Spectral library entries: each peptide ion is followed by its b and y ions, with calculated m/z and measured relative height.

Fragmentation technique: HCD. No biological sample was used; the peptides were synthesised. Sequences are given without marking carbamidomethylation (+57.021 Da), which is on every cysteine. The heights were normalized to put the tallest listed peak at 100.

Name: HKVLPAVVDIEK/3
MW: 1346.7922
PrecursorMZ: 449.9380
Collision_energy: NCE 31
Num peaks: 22
147.113 24 y1
239.660 3 b4++
266.161 17 b2
276.155 32 y2
288.187 16 b5++
302.171 3 y5++
323.705 35 b6++
365.230 21 b3
373.240 20 b7++
389.239 36 y3
422.774 3 b8++
435.750 18 y8++
478.314 30 b4
480.287 7 b9++
504.266 66 y4
603.335 100 y5
646.404 39 b6
702.403 54 y6
745.472 20 b7
773.440 38 y7
870.493 13 y8
959.567 3 b9

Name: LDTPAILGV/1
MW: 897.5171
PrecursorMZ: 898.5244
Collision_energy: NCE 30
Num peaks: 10
229.118 7 b2
288.192 4 y3
330.166 22 b3
401.276 12 y4
427.219 7 b4
498.256 100 b5
569.366 48 y6
611.340 80 b6
724.424 20 b7
781.445 7 b8

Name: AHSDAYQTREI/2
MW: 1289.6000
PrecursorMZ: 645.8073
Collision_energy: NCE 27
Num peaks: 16
209.103 74 b2
296.135 11 b3
411.162 7 b4
417.246 2 y3
482.199 9 b5
515.739 4 b9++
518.293 6 y4
580.260 9 b10++
610.289 35 y10++
645.263 8 b6
773.321 4 b7
809.415 12 y6
874.369 1 b8
880.452 14 y7
995.479 21 y8
1082.511 100 y9

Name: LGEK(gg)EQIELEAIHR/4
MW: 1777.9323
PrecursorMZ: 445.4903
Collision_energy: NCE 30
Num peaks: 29
156.593 5 y2++
171.113 16 b2
175.119 32 y1
213.135 5 y3++
248.653 11 y4++
271.650 4 b4++
300.155 6 b3
312.178 52 y2
313.174 16 y5++
327.522 4 y8+++
336.172 10 b5++
369.716 32 y6++
400.201 5 b6++
434.238 28 y7++
490.780 20 y8++
496.299 89 y4
521.264 2 b8++
536.950 3 y12+++
542.293 9 b4
555.957 3 y13+++
619.330 4 y10++
625.342 100 y5
671.336 15 b5
738.426 56 y6
740.399 6 y11++
799.394 29 b6
867.468 30 y7
980.552 2 y8
1041.521 2 b8

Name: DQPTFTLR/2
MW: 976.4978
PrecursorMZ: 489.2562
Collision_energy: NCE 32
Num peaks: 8
175.119 5 y1
244.093 20 b2
288.203 2 y2
367.713 26 y6++
389.251 6 y3
536.319 16 y4
637.367 18 y5
734.420 100 y6